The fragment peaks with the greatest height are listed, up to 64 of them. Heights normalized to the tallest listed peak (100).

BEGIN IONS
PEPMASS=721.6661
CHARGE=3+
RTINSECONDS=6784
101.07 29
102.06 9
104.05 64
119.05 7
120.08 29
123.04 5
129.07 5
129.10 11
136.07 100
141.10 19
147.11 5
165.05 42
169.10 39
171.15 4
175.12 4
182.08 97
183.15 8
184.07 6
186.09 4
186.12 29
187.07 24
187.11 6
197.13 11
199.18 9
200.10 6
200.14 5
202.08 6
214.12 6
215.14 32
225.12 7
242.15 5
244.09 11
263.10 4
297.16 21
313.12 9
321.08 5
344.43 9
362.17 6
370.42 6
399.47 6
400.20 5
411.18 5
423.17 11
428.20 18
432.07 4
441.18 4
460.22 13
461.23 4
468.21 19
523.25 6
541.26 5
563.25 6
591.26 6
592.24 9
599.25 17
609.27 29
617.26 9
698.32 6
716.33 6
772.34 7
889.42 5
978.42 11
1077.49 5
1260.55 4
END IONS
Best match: EIGEGMVFDVNSLYPAQMY
Estimated confidence: 99%
Modified residues: none | Precursor mass error: +3.0 ppm | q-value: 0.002 | From protein: DNA polymerase (2, P03680) | Position in protein: 241-259 | Observed mass: 2161.976 Da | Specificity: one end was not made by the enzyme
Peaks accounted for:
m/z 101.07: imm(Q)
m/z 102.06: a1
m/z 104.05: imm(M)
m/z 120.08: imm(F)
m/z 136.07: imm(Y)
m/z 141.10: internal PA-CO
m/z 169.10: internal PA
m/z 182.08: y1
m/z 184.07: internal NS-H2O
m/z 186.12: internal VN-CO
m/z 187.07: internal GE
m/z 200.10: internal AQ
m/z 202.08: internal NS
m/z 214.12: internal VN
m/z 215.14: a2
m/z 225.12: b2-H2O
m/z 244.09: internal GEG
m/z 263.10: internal FD
m/z 297.16: internal PAQ
m/z 313.12: y2
m/z 362.17: internal VFD
m/z 411.18: b4-H2O
m/z 423.17: y3-H2O
m/z 428.20: internal PAQM
m/z 441.18: y3
m/z 460.22: internal YPAQ
m/z 468.21: b5-H2O
m/z 592.24: y5-NH3
m/z 599.25: b6-H2O
m/z 609.27: y5
m/z 617.26: b6
m/z 698.32: b7-H2O
m/z 716.33: b7
m/z 772.34: y6
m/z 978.42: b9
m/z 1077.49: b10
m/z 1260.55: b12-H2O

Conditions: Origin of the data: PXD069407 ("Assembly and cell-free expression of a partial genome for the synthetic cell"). The sample: material: cell-free expression reaction (PURE system); time: 16 h at 37 °C; extract: tryptic digest. The peptides come from proteins digested with trypsin. Note that the instrument was Q Exactive.